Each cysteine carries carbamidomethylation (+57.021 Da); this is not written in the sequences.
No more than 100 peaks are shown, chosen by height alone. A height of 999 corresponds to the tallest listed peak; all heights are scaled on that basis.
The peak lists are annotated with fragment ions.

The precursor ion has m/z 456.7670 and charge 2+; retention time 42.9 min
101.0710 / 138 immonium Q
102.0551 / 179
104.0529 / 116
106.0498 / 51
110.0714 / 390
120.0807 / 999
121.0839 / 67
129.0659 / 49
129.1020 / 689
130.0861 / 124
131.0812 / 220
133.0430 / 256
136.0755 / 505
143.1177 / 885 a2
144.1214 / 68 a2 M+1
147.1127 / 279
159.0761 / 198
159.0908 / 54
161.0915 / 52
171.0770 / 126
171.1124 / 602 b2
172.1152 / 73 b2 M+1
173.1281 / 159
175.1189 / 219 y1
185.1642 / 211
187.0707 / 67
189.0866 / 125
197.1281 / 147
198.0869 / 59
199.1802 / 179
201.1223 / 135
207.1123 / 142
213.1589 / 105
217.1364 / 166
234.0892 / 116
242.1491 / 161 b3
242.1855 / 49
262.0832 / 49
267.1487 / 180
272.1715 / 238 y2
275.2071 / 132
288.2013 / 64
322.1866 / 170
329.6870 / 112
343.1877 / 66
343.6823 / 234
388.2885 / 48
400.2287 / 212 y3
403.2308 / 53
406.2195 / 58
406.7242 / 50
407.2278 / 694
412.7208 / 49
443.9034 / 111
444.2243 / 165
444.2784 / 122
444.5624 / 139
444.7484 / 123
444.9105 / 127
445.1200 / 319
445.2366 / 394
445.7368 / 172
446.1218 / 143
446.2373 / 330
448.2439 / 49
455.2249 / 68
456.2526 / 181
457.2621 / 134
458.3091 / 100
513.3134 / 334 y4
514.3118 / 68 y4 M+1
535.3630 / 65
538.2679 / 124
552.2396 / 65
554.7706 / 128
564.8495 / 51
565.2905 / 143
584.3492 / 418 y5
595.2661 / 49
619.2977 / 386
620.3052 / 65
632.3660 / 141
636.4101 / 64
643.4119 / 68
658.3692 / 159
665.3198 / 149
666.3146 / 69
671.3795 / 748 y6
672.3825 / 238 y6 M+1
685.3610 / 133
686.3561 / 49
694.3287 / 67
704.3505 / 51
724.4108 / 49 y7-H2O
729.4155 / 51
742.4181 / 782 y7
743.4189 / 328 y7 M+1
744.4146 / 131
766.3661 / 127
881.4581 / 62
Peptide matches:
* GLASALQPR (prob. 0.99)
Modified residues: none
Elemental formula: C39H69N13O12
Calculated mass: 911.5189 Da
Error: +0.6 ppm
Intensity explained: 30%
Cleavages seen: 7 of 8
Source protein: Mucin-4 (MUC4, Q99102)
Position in protein: 5022-5030
Residues whose order the peaks leave open: G1-L2

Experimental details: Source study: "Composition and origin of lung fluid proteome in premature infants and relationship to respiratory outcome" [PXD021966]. Sample: Homo sapiens. Conditions of this sample: material: tracheal aspirate; clinical group: intubated premature infant with lung injury. The protease used was trypsin. Recorded with HCD fragmentation (instrument: Q Exactive).